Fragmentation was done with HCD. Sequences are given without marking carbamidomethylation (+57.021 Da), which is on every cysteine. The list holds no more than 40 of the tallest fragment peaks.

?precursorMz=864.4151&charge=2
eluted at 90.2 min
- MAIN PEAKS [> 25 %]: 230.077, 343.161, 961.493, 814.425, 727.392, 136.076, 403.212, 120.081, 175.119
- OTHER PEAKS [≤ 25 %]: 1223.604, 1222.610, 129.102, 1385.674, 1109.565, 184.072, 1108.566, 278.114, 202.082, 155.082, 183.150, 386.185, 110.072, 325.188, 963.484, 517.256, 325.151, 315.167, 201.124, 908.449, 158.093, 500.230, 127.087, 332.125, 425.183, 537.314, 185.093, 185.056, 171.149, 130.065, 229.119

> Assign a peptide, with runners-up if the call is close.
NDIYNFFSPLNPMR
Confidence in the match: firm, 99%

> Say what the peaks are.
230.077 is b2, 343.161 is b3, 961.493 is y8, 814.425 is y7, 727.392 is y6, 136.076 is imm. Y, 403.212 is y3, 120.081 is imm. F, 175.119 is y1, 1223.604 is y10 isotope, 1222.610 is y10, 1385.674 is y11, 1109.565 is y9 isotope, 1108.566 is y9, 278.114 is internal YN, 202.082 is a2, 386.185 is y3-NH3, 325.188 is internal PLN, 517.256 is y4, 325.151 is b3-H2O, 315.167 is a3, 201.124 is internal DI-CO, 158.093 is y1-NH3, 500.230 is y4-NH3, 425.183 is internal YNF, 185.093 is internal SP, 229.119 is internal DI